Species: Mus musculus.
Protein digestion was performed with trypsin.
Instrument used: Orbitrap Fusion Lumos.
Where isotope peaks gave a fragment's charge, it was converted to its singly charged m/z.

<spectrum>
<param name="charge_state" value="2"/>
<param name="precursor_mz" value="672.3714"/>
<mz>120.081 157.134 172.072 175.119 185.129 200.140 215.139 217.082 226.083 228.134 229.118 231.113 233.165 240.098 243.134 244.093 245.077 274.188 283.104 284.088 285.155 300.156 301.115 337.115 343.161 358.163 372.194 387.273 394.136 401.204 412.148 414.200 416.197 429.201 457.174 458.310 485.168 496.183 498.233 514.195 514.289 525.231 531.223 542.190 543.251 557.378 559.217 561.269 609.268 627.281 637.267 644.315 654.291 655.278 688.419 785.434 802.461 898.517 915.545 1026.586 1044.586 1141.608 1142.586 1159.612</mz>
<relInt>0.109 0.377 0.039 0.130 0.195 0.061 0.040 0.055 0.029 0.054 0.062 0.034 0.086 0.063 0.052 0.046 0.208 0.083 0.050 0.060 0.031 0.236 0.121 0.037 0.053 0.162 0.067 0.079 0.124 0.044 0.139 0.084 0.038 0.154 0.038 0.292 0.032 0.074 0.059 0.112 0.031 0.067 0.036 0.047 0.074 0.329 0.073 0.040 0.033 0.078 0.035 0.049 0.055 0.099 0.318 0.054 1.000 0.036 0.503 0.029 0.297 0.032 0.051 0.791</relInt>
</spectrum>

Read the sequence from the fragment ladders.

Precursor record: m/z 672.3714 | charge 2+ | neutral mass 1342.728 Da.

y-ion series, C-terminus onward, starting at 19.018 (water plus a proton):
y1 175.119: +156.101 = R
y2 274.188: +99.069 = V
y3 387.273: +113.085 = L/I
y4 458.310: +71.037 = A
y5 557.378: +99.068 = V
y6 688.419: +131.041 = M
y7 802.461: +114.042 = N
y8 915.545: +113.084 = L/I
y9 1044.586: +129.041 = E
y10 1159.612: +115.026 = D
Final y -> MH+: 184.12 = a gap (could be A + L/I, in either order)

b series from the N-terminal end, starting value H+ (1.007):
b2 185.129: +184.122 = a gap (could be A + L/I, in either order)
b3 300.156: +115.027 = D
b4 429.201: +129.045 = E

Result: <gap 184.122>DELNMVALVR, incomplete where a mass is shown. L = Leu or Ile.

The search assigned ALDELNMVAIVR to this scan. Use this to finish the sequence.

184.122 = AL (calculated 184.121)
The peptide's calculated mass is 1342.728 Da.

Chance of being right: 0.99
Explained peaks: y7 at 802.46, y10 at 1159.61, y8 at 915.55, a2 at 157.13, y5 at 557.38, y6 at 688.42, y9 at 1044.59, y4 at 458.31, b3 at 300.16, internal DE at 245.08, b2 at 185.13, internal LDE at 358.16, b4 at 429.20, y1 at 175.12, y2 at 274.19, y3 at 387.27, internal LD at 229.12, internal LN-CO at 200.14, internal DE-CO at 217.08, y7-NH3 at 785.43, internal LN at 228.13, internal EL at 243.13, y10-NH3 at 1142.59, a4 at 401.20, internal EL-CO at 215.14, internal NMVA at 416.20, y8-NH3 at 898.52, y10-H2O at 1141.61, y9-NH3(2+) at 514.29, y9-H2O at 1026.59